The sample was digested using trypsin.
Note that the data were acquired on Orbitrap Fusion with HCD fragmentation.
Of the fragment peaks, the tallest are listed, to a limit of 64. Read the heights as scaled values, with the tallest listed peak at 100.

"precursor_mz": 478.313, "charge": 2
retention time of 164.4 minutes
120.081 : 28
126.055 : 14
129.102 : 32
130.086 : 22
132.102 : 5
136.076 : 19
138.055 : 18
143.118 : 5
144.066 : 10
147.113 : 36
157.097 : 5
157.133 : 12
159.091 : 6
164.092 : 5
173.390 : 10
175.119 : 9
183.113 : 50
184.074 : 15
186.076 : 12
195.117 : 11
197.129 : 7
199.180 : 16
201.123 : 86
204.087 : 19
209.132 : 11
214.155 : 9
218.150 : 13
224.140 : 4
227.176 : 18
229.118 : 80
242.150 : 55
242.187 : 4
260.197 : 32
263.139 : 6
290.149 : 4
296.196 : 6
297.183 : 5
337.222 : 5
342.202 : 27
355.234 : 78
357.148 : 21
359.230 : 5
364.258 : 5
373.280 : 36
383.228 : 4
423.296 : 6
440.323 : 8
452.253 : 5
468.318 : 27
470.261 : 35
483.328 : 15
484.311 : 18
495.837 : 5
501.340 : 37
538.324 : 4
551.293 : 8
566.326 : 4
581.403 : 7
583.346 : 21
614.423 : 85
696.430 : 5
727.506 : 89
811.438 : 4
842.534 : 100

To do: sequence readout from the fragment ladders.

For precursor m/z 478.313 and charge 2+: neutral mass 954.611 Da.

y series, C-terminal end first, starting from the mass of water plus a proton (19.018):
y1 147.113: +128.095 = K
y2 260.197: +113.084 = L/I
y3 373.280: +113.083 = L/I
y4 501.340: +128.060 = Q
y5 614.423: +113.083 = L/I
y6 727.506: +113.083 = L/I
y7 842.534: +115.028 = D
Gap from the last y ion to MH+: 113.08 = L/I

Take a proton (1.007) as the start and read the b series from the N-terminus:
b2 229.118: +228.111 = perhaps D + L/I, or E + V, or M + P (order unknown)
b3 342.202: +113.084 = L/I
b5 583.346: +241.144 = perhaps L/I + Q (order unknown)
b6 696.430: +113.084 = L/I
Difference between MH+ less water and the last b ion: 241.18 = perhaps K + L/I (order unknown)

The match is LDILQILK (calculated mass 954.611 Da). The mass differences alone cannot distinguish L from I.

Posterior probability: 99%
Ion assignments: 129.102 = y1-H2O+; 130.086 = y1-NH3+; 147.113 = y1+; 199.180 = int. IL-CO; 201.123 = a2+; 214.155 = int. LQ-CO; 227.176 = int. IL; 229.118 = b2+; 242.150 = int. LQ; 242.187 = y2-H2O+; 260.197 = y2+; 342.202 = b3+; 355.234 = int. ILQ; 364.258 = y6++; 373.280 = y3+; 468.318 = int. ILQI; 470.261 = int. DILQ; 483.328 = y4-H2O+; 484.311 = y4-NH3+; 501.340 = y4+; 583.346 = b5+; 614.423 = y5+; 696.430 = b6+; 727.506 = y6+; 842.534 = y7+